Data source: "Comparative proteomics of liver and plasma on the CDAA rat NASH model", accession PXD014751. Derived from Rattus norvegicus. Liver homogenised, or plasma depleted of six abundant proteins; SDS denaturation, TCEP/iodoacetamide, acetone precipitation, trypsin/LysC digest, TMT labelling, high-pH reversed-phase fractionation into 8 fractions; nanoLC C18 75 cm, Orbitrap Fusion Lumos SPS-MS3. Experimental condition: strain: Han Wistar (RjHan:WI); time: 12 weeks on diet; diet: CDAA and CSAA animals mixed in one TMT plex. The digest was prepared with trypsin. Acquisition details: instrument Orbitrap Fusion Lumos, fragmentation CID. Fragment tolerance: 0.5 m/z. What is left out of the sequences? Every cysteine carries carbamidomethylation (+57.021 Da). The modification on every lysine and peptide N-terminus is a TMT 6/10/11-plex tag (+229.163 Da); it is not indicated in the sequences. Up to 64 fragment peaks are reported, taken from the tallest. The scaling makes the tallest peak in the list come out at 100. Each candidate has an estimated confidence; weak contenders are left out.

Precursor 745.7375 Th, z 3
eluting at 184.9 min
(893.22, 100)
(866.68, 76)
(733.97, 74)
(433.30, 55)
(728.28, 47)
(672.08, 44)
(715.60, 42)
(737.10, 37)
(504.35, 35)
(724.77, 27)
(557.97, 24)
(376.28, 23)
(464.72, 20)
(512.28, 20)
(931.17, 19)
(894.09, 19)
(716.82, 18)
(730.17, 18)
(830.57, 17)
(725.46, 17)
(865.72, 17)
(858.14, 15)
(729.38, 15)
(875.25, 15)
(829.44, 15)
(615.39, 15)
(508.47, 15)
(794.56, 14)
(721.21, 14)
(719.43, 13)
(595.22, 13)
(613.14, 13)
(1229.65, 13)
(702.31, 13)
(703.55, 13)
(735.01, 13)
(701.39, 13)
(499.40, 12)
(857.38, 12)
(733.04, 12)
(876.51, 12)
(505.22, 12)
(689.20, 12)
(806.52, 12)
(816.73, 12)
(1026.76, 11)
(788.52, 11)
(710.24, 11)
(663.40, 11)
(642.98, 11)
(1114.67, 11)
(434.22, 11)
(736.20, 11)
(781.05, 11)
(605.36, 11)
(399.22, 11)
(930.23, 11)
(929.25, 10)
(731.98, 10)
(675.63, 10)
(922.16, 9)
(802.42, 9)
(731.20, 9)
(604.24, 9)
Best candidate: LNAAETWVDISSNTAGK [99%]
Formula: C92[13C]8H161N23[15N]2O32
Calculated mass: 2234.1949 Da
Intensity explained: 46%
Bonds covered: 11 of 16
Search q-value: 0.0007
Peaks accounted for:
| m/z | ion |
|---|---|
| 376.28 | y1 |
| 433.30 | y2 |
| 434.22 | y2 iso1 |
| 504.35 | y3 |
| 505.22 | y3 iso1 |
| 557.97 | b8^2 |
| 605.36 | y4 |
| 615.39 | b9^2 |
| 672.08 | b10^2 |
| 701.39 | y5-H2O |
| 715.60 | b11^2 |
| 719.43 | y5 |
| 728.28 | b5 |
| 729.38 | b5 iso1 |
| 806.52 | y6 |
| 829.44 | b6 |
| 866.68 | b14^2 |
| 893.22 | b15-H2O^2 |
| 1114.67 | b8 |
| 1229.65 | b9 |